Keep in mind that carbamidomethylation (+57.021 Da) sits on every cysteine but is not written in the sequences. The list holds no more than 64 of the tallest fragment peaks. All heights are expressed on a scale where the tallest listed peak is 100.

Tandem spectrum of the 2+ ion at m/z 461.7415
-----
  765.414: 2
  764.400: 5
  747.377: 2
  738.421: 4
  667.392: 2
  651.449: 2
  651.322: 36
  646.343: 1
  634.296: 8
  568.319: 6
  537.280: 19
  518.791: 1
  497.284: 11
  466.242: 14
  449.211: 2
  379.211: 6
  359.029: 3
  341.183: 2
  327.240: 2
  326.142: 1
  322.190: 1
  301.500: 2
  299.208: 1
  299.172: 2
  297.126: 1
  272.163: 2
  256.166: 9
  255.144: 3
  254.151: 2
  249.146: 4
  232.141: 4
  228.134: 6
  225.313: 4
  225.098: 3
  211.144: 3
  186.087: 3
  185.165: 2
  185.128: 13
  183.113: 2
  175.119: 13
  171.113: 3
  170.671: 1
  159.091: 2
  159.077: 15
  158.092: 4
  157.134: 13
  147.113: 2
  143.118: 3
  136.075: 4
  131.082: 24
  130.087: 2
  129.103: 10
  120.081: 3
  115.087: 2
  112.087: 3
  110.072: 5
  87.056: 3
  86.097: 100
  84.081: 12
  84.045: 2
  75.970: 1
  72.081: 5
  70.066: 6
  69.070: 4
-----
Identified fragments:
| m/z | ion |
|---|---|
| 175.119 | y1 +R |
| 322.190 | y2 +F |
| 379.211 | y3 +G |
| 466.242 | y4 +S |
| 537.280 | y5 +A |
| 651.322 | y6 +N |
| 764.400 | y7 +I |
| 159.077 | b2 +SA |
| 272.163 | b3 +I |
| 158.092 | y1-17 |
| 449.211 | y4-17 |
| 634.296 | y6-17 |
| 747.377 | y7-17 |
| 254.151 | b3-18 |
| 131.082 | a2 |
| 157.134 | internal AI-28 |
| 185.128 | internal AI |
| 186.087 | internal NA |
| 228.134 | internal IN |
| 299.172 | internal AIN |
| 86.097 | imm(L/I) |
| 87.056 | imm(N) |
| 112.087 | imm(R-17) |
| 120.081 | imm(F) |
Rank 1: SAINASGFR
Posterior probability: 0.99
Error: +1.8 ppm
Explained intensity: 68%
Backbone bonds with an ion: 7 of 8
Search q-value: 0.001
Taxon: Streptomyces peucetius
Precursor neutral mass: 921.468 Da

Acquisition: Taxonomy: Streptomyces peucetius subsp. caesius. Digest: trypsin. Tandem mass spectra were obtained on Q Exactive HF by means of HCD fragmentation.